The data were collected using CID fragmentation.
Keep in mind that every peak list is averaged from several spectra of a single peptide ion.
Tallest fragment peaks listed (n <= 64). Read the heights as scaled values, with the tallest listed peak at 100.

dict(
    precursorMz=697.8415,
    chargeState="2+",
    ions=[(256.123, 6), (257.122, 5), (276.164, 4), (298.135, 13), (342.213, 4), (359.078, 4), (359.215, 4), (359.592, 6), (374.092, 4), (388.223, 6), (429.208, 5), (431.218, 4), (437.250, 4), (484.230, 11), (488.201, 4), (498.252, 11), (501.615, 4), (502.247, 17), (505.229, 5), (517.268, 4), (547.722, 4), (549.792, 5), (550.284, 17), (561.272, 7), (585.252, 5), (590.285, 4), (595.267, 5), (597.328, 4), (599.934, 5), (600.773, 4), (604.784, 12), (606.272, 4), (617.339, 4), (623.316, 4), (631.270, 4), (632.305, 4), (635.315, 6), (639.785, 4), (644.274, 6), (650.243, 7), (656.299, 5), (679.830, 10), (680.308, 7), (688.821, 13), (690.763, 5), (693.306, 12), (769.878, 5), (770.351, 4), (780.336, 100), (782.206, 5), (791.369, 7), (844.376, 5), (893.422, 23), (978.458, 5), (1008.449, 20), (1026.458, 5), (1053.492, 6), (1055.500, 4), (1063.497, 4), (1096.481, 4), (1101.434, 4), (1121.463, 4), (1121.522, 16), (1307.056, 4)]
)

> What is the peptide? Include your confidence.
* VSSLDISSTDQSR, very high, 99%

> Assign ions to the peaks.
256.123 (b3-H2O), 484.230 (b5-H2O), 488.201 (y4-NH3), 502.247 (b5), 505.229 (y4), 561.272 (y10 2+), 597.328 (b6-H2O), 604.784 (y11 2+), 606.272 (y5), 639.785 (y12-NH3 2+), 688.821 (precursor-H2O 2+), 693.306 (y6), 780.336 (y7), 893.422 (y8), 1008.449 (y9), 1121.522 (y10)

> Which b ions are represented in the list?
b5.

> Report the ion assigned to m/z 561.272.
Identity of m/z 561.272: y10 2+ - the last 10 residues (LDISSTDQSR), charge 2+.